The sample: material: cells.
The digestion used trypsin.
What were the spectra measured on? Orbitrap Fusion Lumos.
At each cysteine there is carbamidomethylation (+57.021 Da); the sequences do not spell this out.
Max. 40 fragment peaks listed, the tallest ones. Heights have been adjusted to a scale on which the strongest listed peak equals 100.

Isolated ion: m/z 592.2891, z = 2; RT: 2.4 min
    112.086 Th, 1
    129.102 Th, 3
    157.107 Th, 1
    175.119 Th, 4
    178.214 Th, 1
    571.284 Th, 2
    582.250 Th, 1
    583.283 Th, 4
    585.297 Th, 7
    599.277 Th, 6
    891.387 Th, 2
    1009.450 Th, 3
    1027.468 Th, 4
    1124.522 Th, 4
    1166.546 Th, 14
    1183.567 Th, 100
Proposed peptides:
1. RPESEPPSER - 0.90
Formula: C48H78N16O19; Calculated mass: 1182.5629 Da; Share of listed intensity explained: 85%; Neutral mass: 1182.564 Da; Stretches of unproven order: P2-E5, P6-E9
Fragment ions:
    112.086 Th, 1 (imm R-NH3)
    129.102 Th, 3 (?)
    157.107 Th, 1 (y1-H2O)
    175.119 Th, 4 (y1)
    178.214 Th, 1 (?)
    571.284 Th, 2 (a5)
    582.250 Th, 1 (b5-NH3)
    583.283 Th, 4 (parent-H2O²⁺)
    585.297 Th, 7 (y5)
    599.277 Th, 6 (b5)
    891.387 Th, 2 (?)
    1009.450 Th, 3 (b9)
    1027.468 Th, 4 (y9)
    1124.522 Th, 4 (?)
    1166.546 Th, 14 (?)
    1183.567 Th, 100 (parent)